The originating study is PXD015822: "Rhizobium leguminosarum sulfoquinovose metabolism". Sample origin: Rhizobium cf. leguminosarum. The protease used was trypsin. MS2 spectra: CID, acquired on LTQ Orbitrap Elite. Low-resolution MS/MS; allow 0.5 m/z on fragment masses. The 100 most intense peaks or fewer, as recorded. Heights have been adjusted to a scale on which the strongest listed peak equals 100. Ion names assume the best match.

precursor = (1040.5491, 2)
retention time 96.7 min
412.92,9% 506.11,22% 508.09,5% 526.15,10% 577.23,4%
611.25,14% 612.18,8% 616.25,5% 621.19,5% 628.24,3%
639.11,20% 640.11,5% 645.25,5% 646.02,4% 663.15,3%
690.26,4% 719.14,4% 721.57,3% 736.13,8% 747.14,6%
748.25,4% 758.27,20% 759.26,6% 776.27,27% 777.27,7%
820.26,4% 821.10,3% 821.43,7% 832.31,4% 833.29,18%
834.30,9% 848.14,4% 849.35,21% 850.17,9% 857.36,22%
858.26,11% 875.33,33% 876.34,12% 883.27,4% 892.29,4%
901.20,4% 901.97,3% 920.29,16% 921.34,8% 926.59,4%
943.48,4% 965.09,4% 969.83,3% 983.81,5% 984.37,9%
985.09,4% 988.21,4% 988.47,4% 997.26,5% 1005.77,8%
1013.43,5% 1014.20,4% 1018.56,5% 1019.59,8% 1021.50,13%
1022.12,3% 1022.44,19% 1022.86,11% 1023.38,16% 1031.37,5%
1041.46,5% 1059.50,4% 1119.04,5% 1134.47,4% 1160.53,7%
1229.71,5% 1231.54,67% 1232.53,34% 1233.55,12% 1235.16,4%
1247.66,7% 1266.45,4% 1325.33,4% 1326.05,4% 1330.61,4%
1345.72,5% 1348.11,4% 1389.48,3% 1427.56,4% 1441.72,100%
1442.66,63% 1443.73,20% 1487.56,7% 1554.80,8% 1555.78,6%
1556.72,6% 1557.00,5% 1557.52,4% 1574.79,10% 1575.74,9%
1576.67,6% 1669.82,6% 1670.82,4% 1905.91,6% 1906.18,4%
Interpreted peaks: y4 (506.11), y7 (833.29), y8 (920.29), y9 (1021.50), y10 (1134.47), y11 (1231.54), y11++ (616.25), y13 (1441.72), y14 (1554.80), y15 (1669.82), y18++ (984.37), b5 (526.15), b6 (639.11), b8 (849.35), b10 (1059.50), b11 (1160.53), b12 (1247.66), b15 (1574.79), b18 (1905.91), b5-H2O (508.09), b6-H2O (621.19), b12-H2O (1229.71), b14-H2O (1427.56), b15-H2O (1556.72), a6 (611.25), a8 (821.43), b6 isotope (640.11), y7 isotope (834.30), b8 isotope (850.17), y8 isotope (921.34), y11 isotope (1232.53), y13 isotope (1442.66), y14 isotope (1555.78), b15 isotope (1575.74), y15 isotope (1670.82)
Proposed peptides:
1. LPEADLPLPLTSPTEPSFR | confident
Formula: C95H150N22O30; Monoisotopic mass: 2079.0888 Da; Error: -2.5 ppm; Explained intensity: 54%; Measured neutral mass: 2079.084 Da; Residues the ladder does not order: P2-A4, P7-L8, P13-E15, P16-F18